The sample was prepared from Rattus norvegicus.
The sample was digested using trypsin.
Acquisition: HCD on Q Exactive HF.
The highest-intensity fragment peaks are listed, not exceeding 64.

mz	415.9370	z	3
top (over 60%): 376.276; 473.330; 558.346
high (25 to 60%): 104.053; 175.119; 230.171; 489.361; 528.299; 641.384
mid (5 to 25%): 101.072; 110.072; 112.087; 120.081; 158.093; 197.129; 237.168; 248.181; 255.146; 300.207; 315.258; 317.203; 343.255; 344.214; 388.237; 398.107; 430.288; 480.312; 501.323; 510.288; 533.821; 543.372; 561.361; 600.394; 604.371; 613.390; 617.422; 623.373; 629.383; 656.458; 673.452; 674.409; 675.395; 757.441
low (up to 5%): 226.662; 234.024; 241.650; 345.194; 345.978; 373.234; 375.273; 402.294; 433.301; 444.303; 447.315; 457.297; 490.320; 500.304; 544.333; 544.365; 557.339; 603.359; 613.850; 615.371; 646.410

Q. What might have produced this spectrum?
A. {"[+229.1629]-SLAGAQLK[+229.1629]": "confident, 99%"}

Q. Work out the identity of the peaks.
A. {"y1": 376.276, "y2": 489.361, "y3": 617.422, "b1": 317.203, "b2": 430.288, "b3": 501.323, "b4": 558.346, "b5": 629.383, "b6": 757.441, "y3-NH3": 600.394, "a2": 402.294, "a3": 473.330, "imm Q": 101.072, "cleaved tag": 230.171}

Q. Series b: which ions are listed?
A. b1, b2, b3, b4, b5 and b6.

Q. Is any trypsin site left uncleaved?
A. None were missed.

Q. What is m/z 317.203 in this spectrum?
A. That's b1 at m/z 317.203, in other words the first residue (S), charge 1+.

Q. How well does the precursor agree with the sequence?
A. +2.7 ppm, based on a calculated m/z of 415.9359.